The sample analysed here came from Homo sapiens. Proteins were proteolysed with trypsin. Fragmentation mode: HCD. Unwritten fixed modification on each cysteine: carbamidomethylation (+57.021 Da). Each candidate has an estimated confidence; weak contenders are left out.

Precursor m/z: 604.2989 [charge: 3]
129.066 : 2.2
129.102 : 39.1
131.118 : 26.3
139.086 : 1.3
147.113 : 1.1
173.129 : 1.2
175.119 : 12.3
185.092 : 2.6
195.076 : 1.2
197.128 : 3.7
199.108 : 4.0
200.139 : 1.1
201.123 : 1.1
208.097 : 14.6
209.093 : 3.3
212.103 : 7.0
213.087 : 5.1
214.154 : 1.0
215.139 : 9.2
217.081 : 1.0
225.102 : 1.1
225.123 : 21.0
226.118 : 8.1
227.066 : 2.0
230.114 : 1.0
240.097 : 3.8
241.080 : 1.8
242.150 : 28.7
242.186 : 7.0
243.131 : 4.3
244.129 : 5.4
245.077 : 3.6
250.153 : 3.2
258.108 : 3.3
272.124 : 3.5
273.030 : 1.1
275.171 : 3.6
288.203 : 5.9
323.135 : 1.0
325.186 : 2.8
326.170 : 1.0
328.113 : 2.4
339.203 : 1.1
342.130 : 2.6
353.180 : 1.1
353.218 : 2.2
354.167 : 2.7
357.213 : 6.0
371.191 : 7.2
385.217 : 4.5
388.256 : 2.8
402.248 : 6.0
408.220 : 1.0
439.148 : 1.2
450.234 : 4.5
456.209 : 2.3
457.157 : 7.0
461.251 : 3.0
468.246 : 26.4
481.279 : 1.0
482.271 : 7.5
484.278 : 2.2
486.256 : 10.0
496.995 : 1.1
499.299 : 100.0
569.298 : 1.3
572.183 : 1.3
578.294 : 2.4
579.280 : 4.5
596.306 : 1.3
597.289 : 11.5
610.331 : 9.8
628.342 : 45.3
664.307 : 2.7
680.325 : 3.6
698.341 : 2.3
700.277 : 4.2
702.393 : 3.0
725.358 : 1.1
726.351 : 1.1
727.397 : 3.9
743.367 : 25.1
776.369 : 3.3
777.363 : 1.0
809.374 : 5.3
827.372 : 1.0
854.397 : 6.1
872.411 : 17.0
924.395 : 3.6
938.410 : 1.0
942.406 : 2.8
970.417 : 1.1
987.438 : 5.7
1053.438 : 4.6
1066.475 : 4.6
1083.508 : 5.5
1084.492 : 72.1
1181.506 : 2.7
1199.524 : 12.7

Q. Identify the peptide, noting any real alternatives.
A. LQELKDPN(+0.98)EDEPNIR
Match confidence: 99%

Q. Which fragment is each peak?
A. 175.12 [y1], 288.20 [y2], 402.25 [y3], 499.30 [y4], 250.15 [y4^2], 628.34 [y5], 743.37 [y6], 872.41 [y7], 987.44 [y8], 1084.49 [y9], 1199.52 [y10], 664.31 [y11^2], 242.15 [b2], 371.19 [b3], 484.28 [b4], 727.40 [b6], 385.22 [y3-NH3], 482.27 [y4-NH3], 610.33 [y5-H2O], 725.36 [y6-H2O], 854.40 [y7-H2O], 970.42 [y8-NH3], 1066.48 [y9-H2O], 1181.51 [y10-H2O], 776.37 [y13-H2O^2], 225.12 [b2-NH3], 353.18 [b3-H2O], 354.17 [b3-NH3], 214.15 [a2], 185.09 [int DP-CO], 212.10 [int PN], 213.09 [int DP], 217.08 [int N(+0.98)E-CO], 227.07 [int N(+0.98)E-H2O], 230.11 [int QE-CO], 240.10 [int QE-H2O], 242.19 [int LK], 244.13 [int KD], 245.08 [int N(+0.98)E], 258.11 [int QE], 325.19 [int PNI], 328.11 [int DPN(+0.98)], 342.13 [int PN(+0.98)E], 357.21 [int LKD], 456.21 [int KDPN(+0.98)], 457.16 [int DPN(+0.98)E], 486.26 [int ELKD]

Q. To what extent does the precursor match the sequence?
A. By calculation the m/z is 604.2988, which means an error of +0.2 ppm.

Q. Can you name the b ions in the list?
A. b2, b3, b4 and b6.